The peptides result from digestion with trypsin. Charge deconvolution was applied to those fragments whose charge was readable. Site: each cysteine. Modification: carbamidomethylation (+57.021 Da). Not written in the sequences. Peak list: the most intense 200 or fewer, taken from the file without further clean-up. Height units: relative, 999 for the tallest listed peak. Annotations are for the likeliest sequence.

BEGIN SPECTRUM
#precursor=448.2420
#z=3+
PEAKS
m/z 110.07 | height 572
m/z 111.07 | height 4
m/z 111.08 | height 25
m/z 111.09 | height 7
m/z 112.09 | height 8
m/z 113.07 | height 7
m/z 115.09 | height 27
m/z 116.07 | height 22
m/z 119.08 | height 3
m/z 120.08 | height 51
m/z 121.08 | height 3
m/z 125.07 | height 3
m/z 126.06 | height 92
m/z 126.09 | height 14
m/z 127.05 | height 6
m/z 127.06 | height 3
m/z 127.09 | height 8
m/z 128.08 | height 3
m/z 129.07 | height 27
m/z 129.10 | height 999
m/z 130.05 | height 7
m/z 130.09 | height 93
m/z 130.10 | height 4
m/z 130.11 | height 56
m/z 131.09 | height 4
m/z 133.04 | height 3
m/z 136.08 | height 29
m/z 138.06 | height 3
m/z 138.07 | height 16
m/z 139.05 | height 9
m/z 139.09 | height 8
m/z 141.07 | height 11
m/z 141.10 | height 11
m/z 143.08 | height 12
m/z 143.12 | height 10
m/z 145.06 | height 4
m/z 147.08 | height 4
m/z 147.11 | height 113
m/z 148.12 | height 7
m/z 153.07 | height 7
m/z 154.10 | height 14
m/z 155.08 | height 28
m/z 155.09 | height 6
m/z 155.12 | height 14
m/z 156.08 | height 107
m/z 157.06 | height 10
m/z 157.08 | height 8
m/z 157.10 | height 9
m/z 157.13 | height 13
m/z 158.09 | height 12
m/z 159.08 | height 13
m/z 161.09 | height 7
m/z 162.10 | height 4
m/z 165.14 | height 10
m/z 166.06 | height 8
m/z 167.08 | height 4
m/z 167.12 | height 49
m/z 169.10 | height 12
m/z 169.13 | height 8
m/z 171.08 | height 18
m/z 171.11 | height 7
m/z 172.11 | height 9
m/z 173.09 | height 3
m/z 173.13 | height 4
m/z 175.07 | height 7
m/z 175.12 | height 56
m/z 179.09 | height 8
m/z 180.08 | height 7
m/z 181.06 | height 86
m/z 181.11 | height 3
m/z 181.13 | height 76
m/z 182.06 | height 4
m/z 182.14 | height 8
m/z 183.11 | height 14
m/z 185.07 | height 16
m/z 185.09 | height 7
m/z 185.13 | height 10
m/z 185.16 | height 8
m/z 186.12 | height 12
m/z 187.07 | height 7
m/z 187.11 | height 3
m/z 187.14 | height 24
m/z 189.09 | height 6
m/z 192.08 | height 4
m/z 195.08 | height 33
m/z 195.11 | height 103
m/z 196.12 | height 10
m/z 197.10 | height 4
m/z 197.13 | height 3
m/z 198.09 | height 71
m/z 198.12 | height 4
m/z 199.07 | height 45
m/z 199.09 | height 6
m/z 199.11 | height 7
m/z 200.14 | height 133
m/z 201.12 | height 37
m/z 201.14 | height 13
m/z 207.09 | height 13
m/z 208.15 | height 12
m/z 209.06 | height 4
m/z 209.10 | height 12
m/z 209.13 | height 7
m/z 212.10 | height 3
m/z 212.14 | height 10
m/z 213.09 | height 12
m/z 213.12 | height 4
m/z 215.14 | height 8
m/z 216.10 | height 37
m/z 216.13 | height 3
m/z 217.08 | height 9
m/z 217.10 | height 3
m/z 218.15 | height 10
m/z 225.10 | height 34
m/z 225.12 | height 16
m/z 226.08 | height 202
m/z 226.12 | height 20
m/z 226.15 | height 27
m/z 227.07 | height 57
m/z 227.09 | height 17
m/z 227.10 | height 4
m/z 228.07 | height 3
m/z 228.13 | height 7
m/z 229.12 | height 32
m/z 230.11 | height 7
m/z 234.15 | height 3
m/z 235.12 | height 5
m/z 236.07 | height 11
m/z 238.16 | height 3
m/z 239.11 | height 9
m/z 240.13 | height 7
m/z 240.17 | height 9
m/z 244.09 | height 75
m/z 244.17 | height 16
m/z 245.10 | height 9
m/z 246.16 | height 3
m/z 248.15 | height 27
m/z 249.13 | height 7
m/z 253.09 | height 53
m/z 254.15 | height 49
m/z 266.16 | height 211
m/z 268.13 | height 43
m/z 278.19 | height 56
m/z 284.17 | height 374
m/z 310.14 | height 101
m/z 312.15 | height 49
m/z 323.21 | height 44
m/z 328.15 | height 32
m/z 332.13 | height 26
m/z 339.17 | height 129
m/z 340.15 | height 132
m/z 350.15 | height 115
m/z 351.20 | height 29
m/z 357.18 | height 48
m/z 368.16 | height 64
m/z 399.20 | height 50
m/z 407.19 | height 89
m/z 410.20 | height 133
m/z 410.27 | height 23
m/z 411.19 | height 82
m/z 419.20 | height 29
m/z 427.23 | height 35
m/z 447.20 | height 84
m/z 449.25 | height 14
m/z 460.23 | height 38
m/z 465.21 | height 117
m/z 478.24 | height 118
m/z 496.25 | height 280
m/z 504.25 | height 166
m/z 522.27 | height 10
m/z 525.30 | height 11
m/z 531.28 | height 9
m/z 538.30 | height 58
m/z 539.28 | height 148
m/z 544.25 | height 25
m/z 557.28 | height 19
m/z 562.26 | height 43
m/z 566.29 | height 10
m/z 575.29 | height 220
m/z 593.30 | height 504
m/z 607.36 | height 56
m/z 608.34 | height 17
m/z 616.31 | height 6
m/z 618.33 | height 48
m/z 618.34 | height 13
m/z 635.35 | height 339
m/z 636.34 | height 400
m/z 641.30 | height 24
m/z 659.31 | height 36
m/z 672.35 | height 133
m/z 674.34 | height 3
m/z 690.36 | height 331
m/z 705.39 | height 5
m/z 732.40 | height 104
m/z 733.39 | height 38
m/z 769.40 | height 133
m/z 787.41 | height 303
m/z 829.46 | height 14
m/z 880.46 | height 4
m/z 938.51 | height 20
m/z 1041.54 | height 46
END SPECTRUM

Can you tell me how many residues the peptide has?
Residues: 12.

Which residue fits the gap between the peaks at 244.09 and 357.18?
The two peaks differ by 113.09; this matches leucine or isoleucine (L/I), residue mass 113.08.

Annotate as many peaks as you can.
m/z 147.11: y1 +K
m/z 284.17: y2 +H
m/z 399.20: y3 +D
m/z 496.25: y4 +P
m/z 593.30: y5 +P
m/z 690.36: y6 +P
m/z 787.41: y7 +P
m/z 244.09: b2 +QD
m/z 357.18: b3 +L
m/z 129.10: y1-H2O
m/z 130.09: y1-NH3
m/z 266.16: y2-H2O
m/z 478.24: y4-H2O
m/z 575.29: y5-H2O
m/z 672.35: y6-H2O
m/z 769.40: y7-H2O
m/z 226.08: b2-H2O
m/z 227.07: b2-NH3
m/z 339.17: b3-H2O
m/z 340.15: b3-NH3
m/z 410.20: b4-H2O
m/z 411.19: b4-NH3
m/z 538.30: b5-H2O
m/z 539.28: b5-NH3
m/z 635.35: b6-H2O
m/z 636.34: b6-NH3
m/z 732.40: b7-H2O
m/z 733.39: b7-NH3
m/z 829.46: b8-H2O
m/z 1041.54: b10-H2O
m/z 216.10: a2
m/z 157.13: int. LA-CO
m/z 167.12: int. PP-CO
m/z 185.09: int. PD-CO
m/z 185.13: int. LA
m/z 195.11: int. PP
m/z 200.14: int. AK
m/z 201.12: int. DL-CO
m/z 213.09: int. PD
m/z 225.10: int. DH-CO
m/z 226.15: int. KP
m/z 229.12: int. DL
m/z 253.09: int. DH
m/z 310.14: int. PPD
m/z 323.21: int. KPP
m/z 350.15: int. PDH
m/z 407.19: int. PPPD
m/z 410.27: int. LAKP
m/z 447.20: int. PPDH
m/z 504.25: int. PPPPD
m/z 544.25: int. PPPDH
m/z 641.30: int. PPPPDH
m/z 110.07: H immonium
m/z 111.08: H immonium 13C
m/z 131.09: y1-NH3 13C
m/z 148.12: y1 13C
m/z 196.12: int. PP 13C
m/z 201.14: int. AK 13C
m/z 217.10: a2 13C
m/z 228.07: b2-NH3 13C
m/z 245.10: b2 13C

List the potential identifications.
QDLAKPPPPDHK
Certainty: confident

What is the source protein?
Coatomer subunit delta (LOC118276647, A0A9R0DYC7, Spodoptera frugiperda), residues 257 to 268; number of other genes with the same peptide: 1.

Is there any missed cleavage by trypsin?
Zero.

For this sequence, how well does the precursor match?
Taking 448.2420 as the calculated m/z, the error equals +0.1 ppm.